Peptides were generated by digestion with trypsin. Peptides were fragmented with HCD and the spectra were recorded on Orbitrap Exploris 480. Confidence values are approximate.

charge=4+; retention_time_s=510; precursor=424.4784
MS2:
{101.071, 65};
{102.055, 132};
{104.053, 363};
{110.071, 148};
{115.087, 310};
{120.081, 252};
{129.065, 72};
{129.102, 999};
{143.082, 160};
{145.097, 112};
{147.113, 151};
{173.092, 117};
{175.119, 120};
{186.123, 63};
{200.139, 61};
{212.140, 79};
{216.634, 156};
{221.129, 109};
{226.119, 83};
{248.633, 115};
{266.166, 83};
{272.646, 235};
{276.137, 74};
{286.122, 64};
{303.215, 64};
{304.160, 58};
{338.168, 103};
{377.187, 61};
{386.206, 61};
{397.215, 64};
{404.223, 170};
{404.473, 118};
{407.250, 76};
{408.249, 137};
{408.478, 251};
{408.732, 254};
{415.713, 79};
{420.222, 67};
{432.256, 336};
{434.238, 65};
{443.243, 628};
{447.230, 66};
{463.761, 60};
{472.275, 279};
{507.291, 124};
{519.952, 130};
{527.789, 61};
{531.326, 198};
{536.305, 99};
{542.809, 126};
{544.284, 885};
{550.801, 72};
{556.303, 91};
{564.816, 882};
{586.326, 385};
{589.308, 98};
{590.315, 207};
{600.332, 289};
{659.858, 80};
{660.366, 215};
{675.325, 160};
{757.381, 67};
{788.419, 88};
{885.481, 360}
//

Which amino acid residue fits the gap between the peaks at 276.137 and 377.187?
The separation is 101.050, consistent with threonine (T) at residue mass 101.048.

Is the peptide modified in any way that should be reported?
Yes, namely oxidation on M1.

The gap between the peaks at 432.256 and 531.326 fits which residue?
The separation is 99.070, consistent with valine (V) at residue mass 99.068.

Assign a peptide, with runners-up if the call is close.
{"M[Oxidation]KTFSAKPQEVERK": "very strong, 99%"}

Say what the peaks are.
y1 +K at 147.113; y2 +R at 303.215; y3 +E at 432.256; y3^2 at 216.634; y4 +V at 531.326; y4^2 at 266.166; y5 +E at 660.366; y6 +Q at 788.419; y7 +P at 885.481; y7^2 at 443.243; y8^2 +K at 507.291; y9^2 +A at 542.809; y10^2 +S at 586.326; y11^2 +F at 659.858; b2 +M[Oxidation]K at 276.137; b3 +T at 377.187; y1-H2O at 129.102; y6-NH3^2 at 386.206; y7-H2O^2 at 434.238; b2-CH4SO at 212.140; prec-CH4SO^4 at 408.478; prec-NH3^4 at 420.222; Q immonium at 101.071; E immonium at 102.055; M immonium at 104.053; F immonium at 120.081; prec-CH4SO^4 isotope at 408.732

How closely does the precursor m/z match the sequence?
m/z calculated: 424.4778. Resulting error: +1.4 ppm.